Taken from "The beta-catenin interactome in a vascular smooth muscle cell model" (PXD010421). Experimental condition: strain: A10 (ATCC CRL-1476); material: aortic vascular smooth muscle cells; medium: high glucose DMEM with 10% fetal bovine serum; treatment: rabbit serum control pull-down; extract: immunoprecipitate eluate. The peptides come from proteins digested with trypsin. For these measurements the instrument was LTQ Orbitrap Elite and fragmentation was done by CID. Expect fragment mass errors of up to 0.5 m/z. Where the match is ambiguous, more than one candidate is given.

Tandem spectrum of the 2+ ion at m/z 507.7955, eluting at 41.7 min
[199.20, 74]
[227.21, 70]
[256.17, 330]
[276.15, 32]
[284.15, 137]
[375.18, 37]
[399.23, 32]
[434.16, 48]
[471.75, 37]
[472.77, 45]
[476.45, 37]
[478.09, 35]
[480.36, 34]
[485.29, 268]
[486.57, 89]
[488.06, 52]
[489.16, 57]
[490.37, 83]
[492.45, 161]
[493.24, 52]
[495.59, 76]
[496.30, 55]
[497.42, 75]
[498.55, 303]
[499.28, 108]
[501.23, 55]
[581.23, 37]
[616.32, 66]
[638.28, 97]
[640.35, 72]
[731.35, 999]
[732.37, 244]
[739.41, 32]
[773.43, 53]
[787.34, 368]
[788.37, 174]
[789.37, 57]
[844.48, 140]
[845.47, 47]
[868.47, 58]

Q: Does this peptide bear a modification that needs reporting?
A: Yes, it bears carbamidomethylation on the N-terminus.

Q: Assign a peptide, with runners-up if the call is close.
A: [+57.0215]-LLDQIVEK, probability 85%

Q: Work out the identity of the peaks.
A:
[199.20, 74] unassigned
[227.21, 70] unassigned
[256.17, 330] a2
[276.15, 32] y2
[284.15, 137] b2
[375.18, 37] y3
[399.23, 32] b3
[434.16, 48] unassigned
[471.75, 37] unassigned
[472.77, 45] unassigned
[476.45, 37] unassigned
[478.09, 35] unassigned
[480.36, 34] unassigned
[485.29, 268] unassigned
[486.57, 89] unassigned
[488.06, 52] unassigned
[489.16, 57] unassigned
[490.37, 83] unassigned
[492.45, 161] unassigned
[493.24, 52] unassigned
[495.59, 76] unassigned
[496.30, 55] unassigned
[497.42, 75] unassigned
[498.55, 303] prec-H2O²⁺
[499.28, 108] unassigned
[501.23, 55] unassigned
[581.23, 37] unassigned
[616.32, 66] y5
[638.28, 97] unassigned
[640.35, 72] b5
[731.35, 999] y6
[732.37, 244] y6 iso1
[739.41, 32] b6
[773.43, 53] unassigned
[787.34, 368] unassigned
[788.37, 174] unassigned
[789.37, 57] unassigned
[844.48, 140] y7
[845.47, 47] y7 iso1
[868.47, 58] b7

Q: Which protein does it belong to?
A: Far upstream element-binding protein 1 (Fubp1, Q32PX7), residues 158 to 165.